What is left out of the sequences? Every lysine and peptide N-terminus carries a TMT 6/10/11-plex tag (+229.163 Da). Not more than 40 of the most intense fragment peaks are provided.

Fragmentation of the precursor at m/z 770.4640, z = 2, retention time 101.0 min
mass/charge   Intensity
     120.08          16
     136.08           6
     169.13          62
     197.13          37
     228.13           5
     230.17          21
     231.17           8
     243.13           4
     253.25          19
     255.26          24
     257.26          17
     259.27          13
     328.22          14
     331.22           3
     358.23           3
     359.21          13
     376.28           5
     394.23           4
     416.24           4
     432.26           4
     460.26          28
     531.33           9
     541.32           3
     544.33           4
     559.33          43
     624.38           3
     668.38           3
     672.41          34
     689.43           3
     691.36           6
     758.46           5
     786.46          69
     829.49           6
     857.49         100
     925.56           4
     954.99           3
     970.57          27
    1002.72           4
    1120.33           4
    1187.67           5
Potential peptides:
#1 ETVLNALLEPVL (99%)
Modified residues: only the fixed ones; Molecular formula: C68[13C]4H123N14[15N]O21; Calculated mass: 1538.9123 Da; Precursor error: +0.8 ppm; Bonds covered: 9 of 11; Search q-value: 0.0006; Neutral mass: 1538.913 Da; Residues the ladder does not order: L8-E9, V11-L12
Marked peaks: 169.13 -> PV-CO internal | 197.13 -> PV internal | 228.13 -> LN internal | 230.17 -> tag ion | 231.17 -> y2 | 243.13 -> LE internal | 328.22 -> y3 | 331.22 -> a1 | 359.21 -> b1 | 432.26 -> a2 | 460.26 -> b2 | 531.33 -> a3 | 541.32 -> b3-H2O | 559.33 -> b3 | 672.41 -> b4 | 758.46 -> a5 | 786.46 -> b5 | 829.49 -> a6 | 857.49 -> b6 | 970.57 -> b7

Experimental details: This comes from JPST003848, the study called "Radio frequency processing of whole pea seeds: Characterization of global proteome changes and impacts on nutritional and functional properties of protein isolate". Organism of origin: Lathyrus oleraceus subsp. oleraceus. Sample conditions: material: seed protein isolate. Enzymatic digestion was performed using trypsin. The peptides were measured on Q Exactive.